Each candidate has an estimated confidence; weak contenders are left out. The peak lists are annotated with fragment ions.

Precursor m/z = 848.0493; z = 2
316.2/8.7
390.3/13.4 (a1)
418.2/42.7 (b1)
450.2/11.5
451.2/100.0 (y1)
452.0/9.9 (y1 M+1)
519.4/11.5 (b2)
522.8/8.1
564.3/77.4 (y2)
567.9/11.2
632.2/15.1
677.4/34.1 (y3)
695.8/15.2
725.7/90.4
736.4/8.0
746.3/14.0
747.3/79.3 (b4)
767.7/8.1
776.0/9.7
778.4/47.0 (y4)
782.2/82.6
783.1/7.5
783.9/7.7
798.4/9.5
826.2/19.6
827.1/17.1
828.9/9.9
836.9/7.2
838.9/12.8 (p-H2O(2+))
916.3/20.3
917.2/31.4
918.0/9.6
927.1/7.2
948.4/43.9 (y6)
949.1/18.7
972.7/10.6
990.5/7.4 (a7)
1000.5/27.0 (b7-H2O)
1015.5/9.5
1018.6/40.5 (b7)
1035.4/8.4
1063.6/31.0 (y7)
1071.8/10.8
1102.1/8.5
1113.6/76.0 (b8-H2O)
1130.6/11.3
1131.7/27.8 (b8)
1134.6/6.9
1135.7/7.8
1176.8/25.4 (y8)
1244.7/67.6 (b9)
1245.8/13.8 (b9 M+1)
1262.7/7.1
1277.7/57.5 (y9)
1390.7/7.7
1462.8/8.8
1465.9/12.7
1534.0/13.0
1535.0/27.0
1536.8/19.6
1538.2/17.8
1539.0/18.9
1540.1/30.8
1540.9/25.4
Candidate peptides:
* [+304.2054]-ITLDVATLIK[+304.2054] (99%)
Molecular formula: C64[13C]14H139N17[15N]2O21; Theoretical neutral mass: 1694.0803 Da; Matched intensity: 54%; Bonds covered: 8 of 9; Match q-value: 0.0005; Species: Saccharomyces cerevisiae; Stretches of unproven order: V5-A6

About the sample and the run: Source species: Saccharomyces cerevisiae. The study presents a quality control platform for isobaric-tag (TMTpro) quantification built on a Triple Knock-Out yeast digest standard, in which knockout channels reveal ratio compression from ion interference. Labelled standard digests are acquired with different acquisition methods to compare interference and instrument performance. The enzyme used for digestion was trypsin. Spectra were acquired by CID fragmentation. MS2 resolution: low (0.5 m/z tolerance).